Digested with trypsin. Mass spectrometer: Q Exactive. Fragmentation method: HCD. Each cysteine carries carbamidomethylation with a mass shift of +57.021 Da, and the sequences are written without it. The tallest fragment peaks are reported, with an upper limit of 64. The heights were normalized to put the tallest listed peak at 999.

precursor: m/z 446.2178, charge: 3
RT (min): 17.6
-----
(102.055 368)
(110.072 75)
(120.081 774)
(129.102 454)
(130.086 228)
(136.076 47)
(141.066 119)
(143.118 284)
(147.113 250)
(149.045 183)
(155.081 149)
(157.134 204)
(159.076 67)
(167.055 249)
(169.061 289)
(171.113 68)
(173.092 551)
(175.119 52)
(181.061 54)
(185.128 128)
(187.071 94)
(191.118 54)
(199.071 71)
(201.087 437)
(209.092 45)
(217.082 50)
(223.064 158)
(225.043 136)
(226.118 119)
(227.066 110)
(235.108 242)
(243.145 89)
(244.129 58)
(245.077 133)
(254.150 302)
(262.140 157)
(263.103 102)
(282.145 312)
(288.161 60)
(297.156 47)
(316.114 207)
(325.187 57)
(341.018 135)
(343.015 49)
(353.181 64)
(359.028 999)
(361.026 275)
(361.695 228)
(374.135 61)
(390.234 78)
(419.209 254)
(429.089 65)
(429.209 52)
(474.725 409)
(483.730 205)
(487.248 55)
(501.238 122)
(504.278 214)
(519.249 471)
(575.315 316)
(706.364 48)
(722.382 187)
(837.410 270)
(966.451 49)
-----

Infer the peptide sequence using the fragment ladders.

Charge 3+ and m/z 446.2178 put the neutral mass of the precursor at 1335.632 Da.

Take water plus a proton (19.018) as the start and read the y series from the C-terminus:
y1 147.113: +128.095 = K
y2 262.140: +115.027 = D
y3 390.234: +128.094 = K
y4 504.278: +114.044 = N
y5 575.315: +71.037 = A
y6 722.382: +147.067 = F
y7 837.410: +115.028 = D
y8 966.451: +129.041 = E
The whole peptide (MH+) lies 370.19 above the last y ion, matching a stretch of undetermined residues

Reading, N- to C-terminus: <370.19>EDFANKDK (unresolved stretches are given as masses).

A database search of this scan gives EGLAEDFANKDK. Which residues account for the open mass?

Gap 370.19 -> EGLA (370.185)
Calculated mass 1335.631 Da; observed 1335.632 Da.

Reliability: 0.99
Annotation: [(102.055, "a1"), (120.081, "F immonium"), (129.102, "y1-H2O"), (130.086, "y1-NH3"), (143.118, "internal GL-CO"), (147.113, "y1"), (157.134, "internal LA-CO"), (159.076, "a2"), (169.061, "b2-H2O"), (171.113, "internal GL"), (173.092, "internal AE-CO"), (185.128, "internal LA"), (187.071, "b2"), (201.087, "internal AE"), (217.082, "internal ED-CO"), (227.066, "internal ED-H2O"), (235.108, "internal DF-CO"), (243.145, "internal NK"), (244.129, "y2-H2O"), (245.077, "internal ED"), (262.140, "y2"), (263.103, "internal DF"), (282.145, "b3-H2O"), (288.161, "y5 2+"), (316.114, "internal AED"), (353.181, "b4-H2O"), (361.695, "y6 2+"), (390.234, "y3"), (419.209, "y7 2+"), (429.209, "internal ANKD"), (474.725, "y8-H2O 2+"), (483.730, "y8 2+"), (487.248, "y4-NH3"), (504.278, "y4"), (519.249, "y9 2+"), (575.315, "y5"), (722.382, "y6"), (837.410, "y7"), (966.451, "y8")]